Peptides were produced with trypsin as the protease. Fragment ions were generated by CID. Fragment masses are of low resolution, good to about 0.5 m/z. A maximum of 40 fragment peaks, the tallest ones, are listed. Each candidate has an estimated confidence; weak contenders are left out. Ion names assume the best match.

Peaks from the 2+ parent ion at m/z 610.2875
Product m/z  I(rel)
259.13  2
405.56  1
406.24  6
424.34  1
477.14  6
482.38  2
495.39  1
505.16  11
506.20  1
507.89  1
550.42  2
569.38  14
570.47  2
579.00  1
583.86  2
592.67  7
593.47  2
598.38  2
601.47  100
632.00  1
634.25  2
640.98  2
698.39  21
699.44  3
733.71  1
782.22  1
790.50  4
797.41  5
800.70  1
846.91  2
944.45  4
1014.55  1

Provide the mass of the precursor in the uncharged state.
Taking the proton mass 1.00728 off the m/z and then multiplying by 2 gives 1218.560 Da.

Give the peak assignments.
259.13: b2-NH3, 406.24: b3-NH3, 505.16: b4-NH3, 506.20: b4-NH3 M+1, 569.38: y5, 570.47: y5 M+1, 601.47: prec-H2O 2+, 634.25: b5-NH3, 698.39: y6, 699.44: y6 M+1, 944.45: y8

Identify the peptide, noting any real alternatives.
#1 QM(ox)FVESSTFK, 0.99

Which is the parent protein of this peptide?
Calpain-5 (CGI_10008828, K1R1C6), residues 440 to 449 (other genes whose proteins hold it: 2).

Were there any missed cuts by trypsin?
No missed sites.

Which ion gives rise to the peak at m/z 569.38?
m/z 569.38 = y5; the last 5 residues (SSTFK), charge 1+.

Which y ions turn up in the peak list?
y5, y6 and y8.